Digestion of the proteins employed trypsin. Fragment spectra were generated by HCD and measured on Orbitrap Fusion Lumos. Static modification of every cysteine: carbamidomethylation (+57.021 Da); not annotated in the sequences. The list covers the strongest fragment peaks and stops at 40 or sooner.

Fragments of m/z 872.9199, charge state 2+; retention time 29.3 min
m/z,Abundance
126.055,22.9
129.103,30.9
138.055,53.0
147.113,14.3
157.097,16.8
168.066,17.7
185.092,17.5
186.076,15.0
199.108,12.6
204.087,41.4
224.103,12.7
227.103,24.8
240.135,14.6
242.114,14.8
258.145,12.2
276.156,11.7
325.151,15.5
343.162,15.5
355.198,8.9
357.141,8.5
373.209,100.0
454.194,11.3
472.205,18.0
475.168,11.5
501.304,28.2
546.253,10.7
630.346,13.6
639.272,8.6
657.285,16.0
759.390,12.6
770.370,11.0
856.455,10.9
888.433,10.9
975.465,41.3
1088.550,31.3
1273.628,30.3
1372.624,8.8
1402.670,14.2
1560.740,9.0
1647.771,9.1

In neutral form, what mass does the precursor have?
It is 1743.825 Da, since (m/z − 1.00728) × 2 gives that value.

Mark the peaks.
147.113 is y1 +K | 276.156 is y2 +E | 373.209 is y3 +P | 501.304 is y4 +K | 630.346 is y5 +E | 759.390 is y6 +E | 888.433 is y7 +E | 975.465 is y8 +S | 1088.550 is y9 +L | 1273.628 is y11 +GQ | 1402.670 is y12 +E | 1560.740 is y14 +GT | 1647.771 is y15 +S | 185.092 is b2 +PS | 242.114 is b3 +G | 343.162 is b4 +T | 472.205 is b5 +E | 657.285 is b7 +GQ | 770.370 is b8 +L | 1372.624 is b13 | 129.103 is y1-H2O | 258.145 is y2-H2O | 355.198 is y3-H2O | 224.103 is b3-H2O | 325.151 is b4-H2O | 454.194 is b5-H2O | 639.272 is b7-H2O | 157.097 is a2 | 199.108 is PE-CO internal | 227.103 is PE internal | 475.168 is SEEE internal

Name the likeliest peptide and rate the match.
PSGTEGQLSEEEKPEK [0.99]